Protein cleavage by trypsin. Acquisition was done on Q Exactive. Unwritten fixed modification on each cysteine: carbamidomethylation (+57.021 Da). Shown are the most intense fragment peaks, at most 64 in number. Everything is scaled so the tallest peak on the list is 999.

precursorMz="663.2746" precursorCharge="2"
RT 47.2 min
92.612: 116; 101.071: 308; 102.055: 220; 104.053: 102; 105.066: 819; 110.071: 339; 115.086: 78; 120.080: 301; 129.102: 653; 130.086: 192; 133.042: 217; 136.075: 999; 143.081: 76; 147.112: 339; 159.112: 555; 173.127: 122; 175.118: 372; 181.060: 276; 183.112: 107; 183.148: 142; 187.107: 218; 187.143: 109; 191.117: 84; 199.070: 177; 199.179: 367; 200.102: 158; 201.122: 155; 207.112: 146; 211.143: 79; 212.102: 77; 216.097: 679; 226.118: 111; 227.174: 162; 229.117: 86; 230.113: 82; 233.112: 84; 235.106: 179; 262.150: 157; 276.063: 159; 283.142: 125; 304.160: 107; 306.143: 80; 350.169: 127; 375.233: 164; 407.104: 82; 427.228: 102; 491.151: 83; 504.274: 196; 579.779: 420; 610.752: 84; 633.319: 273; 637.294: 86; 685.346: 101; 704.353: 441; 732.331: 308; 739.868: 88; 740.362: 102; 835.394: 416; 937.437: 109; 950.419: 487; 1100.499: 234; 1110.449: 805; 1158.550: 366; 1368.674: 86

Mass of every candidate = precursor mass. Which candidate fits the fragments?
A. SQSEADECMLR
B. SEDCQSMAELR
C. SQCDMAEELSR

Option: C; peptide: SQCDMAEELSR.

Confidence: 99%
Fragment ions:
mz,ion
1110.45,y9
216.10,b2
950.42,y8
704.35,y6
835.39,y7
175.12,y1
101.07,imm. Q
633.32,y5
102.06,imm. E
133.04,imm. C(cam)
504.27,y4
199.07,b2-17
375.23,y3
262.15,y2
104.05,imm. M
610.75,y10-18^2
491.15,b4
407.10,internal CDM